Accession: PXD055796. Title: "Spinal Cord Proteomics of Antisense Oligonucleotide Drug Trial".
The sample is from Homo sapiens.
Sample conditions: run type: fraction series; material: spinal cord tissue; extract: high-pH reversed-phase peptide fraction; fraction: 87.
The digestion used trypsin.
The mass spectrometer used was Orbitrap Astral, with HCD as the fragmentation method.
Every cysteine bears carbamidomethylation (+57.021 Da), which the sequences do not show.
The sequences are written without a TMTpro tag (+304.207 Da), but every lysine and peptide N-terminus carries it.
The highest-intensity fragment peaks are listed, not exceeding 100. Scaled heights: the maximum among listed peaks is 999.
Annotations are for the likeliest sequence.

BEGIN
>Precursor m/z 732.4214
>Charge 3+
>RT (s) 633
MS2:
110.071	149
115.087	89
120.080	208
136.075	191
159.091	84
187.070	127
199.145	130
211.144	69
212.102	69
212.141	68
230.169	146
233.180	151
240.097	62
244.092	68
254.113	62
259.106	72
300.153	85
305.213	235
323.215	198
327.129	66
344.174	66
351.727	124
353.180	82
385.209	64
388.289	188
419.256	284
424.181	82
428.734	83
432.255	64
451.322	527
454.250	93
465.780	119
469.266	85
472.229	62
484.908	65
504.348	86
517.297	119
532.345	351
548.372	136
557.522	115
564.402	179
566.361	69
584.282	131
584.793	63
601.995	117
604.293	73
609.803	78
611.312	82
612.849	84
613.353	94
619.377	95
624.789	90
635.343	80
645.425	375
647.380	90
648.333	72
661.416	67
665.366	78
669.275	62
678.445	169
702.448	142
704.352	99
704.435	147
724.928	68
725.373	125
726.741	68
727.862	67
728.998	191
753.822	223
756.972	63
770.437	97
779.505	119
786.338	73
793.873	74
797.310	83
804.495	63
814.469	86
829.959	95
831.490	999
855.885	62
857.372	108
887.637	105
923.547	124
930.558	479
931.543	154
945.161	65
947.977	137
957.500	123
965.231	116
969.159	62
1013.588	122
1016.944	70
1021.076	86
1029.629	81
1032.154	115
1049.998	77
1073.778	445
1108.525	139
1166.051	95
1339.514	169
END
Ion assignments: 451.322 (y1 +K), 564.402 (y2 +L), 678.445 (y3 +N), 779.505 (y4 +T), 923.547 (y6 +GS), 419.256 (b1 +N), 532.345 (b2 +I), 645.425 (b3 +I), 702.448 (b4 +G), 831.490 (b5 +E), 930.558 (b6 +V), 1029.629 (b7 +V), 661.416 (y3-17), 517.297 (y7-18^2), 814.469 (b5-17), 504.348 (a2), 726.741 (p-17^3), 385.209 (internal GEVV), 305.213 (intact tag)
Peptide matches:
* NIIGEVVDQGSTNLK, high, 99%
Modifications: only the fixed ones | Elemental formula: C83[13C]14H165N21[15N]4O31 | Explained intensity: 35% | Bonds covered: 12 of 14 | Source protein: Gamma-adducin (ADD3, Q9UEY8) | Residues: 193-207 | Organism: Homo sapiens | Observed mass: 2194.242 Da | Order not fixed by the main ion series: D8-Q9, G10-S11